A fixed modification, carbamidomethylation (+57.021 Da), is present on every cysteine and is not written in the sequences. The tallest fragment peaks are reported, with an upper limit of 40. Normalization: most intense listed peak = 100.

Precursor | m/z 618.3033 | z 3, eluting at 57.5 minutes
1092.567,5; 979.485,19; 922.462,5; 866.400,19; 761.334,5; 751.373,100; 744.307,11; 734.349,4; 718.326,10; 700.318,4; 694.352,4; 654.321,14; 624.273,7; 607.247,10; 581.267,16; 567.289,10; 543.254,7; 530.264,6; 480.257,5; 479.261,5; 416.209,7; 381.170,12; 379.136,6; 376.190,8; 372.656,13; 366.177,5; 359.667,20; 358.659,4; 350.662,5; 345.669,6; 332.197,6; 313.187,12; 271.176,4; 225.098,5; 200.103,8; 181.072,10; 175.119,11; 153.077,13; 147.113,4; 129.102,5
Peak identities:
y1 +R 175.119
y4 +FTG 480.257
y5 +S 567.289
y6 +S 654.321
y7 +P 751.373
y7++ 376.190
y8 +D 866.400
y9 +L 979.485
y10 +L 1092.567
b1 +(carb)-H 181.072
b5 624.273
b6 +H 761.334
b6++ 381.170
y7-NH3 734.349
b3-NH3 379.136
b5-NH3 607.247
b6-NH3 744.307
b6-NH3++ 372.656
b9-NH3++ 543.254
a1 153.077
int(LDH) 366.177
int(LDHL) 479.261
Top candidate: (carb)-HSQLDHLLDPSSFTGR 0.99
Formula: C79H121N25O27
Precursor error: +0.9 ppm
Intensity explained: 70%
Bond coverage: 10 of 15
Precursor neutral mass: 1851.888 Da

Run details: Source organism: Homo sapiens. Conditions of this sample: clinical group: histologically normal; time: adult; material: monocytes; extract: basic reversed-phase peptide fractionation; method: basic reversed-phase fractionation, LTQ Orbitrap Elite; fraction: 22. These are HCD spectra.